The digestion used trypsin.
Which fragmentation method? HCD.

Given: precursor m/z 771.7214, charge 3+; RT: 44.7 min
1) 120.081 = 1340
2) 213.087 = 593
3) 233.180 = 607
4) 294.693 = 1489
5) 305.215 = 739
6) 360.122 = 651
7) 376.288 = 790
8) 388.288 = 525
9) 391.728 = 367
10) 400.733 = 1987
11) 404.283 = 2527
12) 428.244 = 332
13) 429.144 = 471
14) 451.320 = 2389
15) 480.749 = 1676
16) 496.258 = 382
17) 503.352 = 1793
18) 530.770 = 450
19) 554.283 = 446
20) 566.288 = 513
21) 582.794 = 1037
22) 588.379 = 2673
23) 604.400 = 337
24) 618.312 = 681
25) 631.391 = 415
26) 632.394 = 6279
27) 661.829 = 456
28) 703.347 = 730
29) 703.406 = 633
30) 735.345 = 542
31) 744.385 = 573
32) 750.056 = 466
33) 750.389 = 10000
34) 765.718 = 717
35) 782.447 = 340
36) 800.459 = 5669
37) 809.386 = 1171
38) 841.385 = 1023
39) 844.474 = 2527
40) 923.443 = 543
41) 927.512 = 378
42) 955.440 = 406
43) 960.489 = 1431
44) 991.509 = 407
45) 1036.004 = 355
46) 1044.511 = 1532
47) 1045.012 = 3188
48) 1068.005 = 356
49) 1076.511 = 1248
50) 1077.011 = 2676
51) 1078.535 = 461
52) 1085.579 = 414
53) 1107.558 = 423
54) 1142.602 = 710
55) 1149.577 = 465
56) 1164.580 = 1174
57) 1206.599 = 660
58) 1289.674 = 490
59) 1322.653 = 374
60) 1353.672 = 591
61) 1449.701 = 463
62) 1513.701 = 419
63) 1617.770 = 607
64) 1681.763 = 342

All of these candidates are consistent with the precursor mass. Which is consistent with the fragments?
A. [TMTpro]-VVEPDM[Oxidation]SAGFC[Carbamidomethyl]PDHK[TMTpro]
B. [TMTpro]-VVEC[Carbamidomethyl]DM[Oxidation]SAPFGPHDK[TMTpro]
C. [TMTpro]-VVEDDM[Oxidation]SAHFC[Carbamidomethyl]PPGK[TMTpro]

Pick A, [TMTpro]-VVEPDM[Oxidation]SAGFC[Carbamidomethyl]PDHK[TMTpro].

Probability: 99%
Identified fragments: 120.081 F immonium, 213.087 internal-PD, 294.693 y2²⁺, 305.215 tag ion, 360.122 internal-PDM[Oxidation], 376.288 a1, 391.728 y4-H2O²⁺, 400.733 y4²⁺, 404.283 b1, 451.320 y1, 480.749 y5²⁺, 503.352 b2, 554.283 y6²⁺, 582.794 y7²⁺, 588.379 y2, 604.400 a3, 618.312 y8²⁺, 632.394 b3, 661.829 y9²⁺, 703.347 y10-CH4SO²⁺, 703.406 y3, 735.345 y10²⁺, 750.389 prec-CH4SO³⁺, 765.718 prec-H2O³⁺, 782.447 y4-H2O, 800.459 y4, 809.386 y12-CH4SO²⁺, 841.385 y12²⁺, 844.474 b5, 923.443 y14-CH4SO²⁺, 927.512 b6-CH4SO, 955.440 y14²⁺, 960.489 y5, 991.509 b6, 1078.535 b7, 1085.579 b8-CH4SO, 1107.558 y6, 1142.602 b9-CH4SO, 1149.577 b8, 1164.580 y7, 1206.599 b9, 1289.674 b10-CH4SO, 1322.653 y9, 1353.672 b10, 1449.701 b11-CH4SO, 1513.701 b11, 1617.770 y12-CH4SO, 1681.763 y12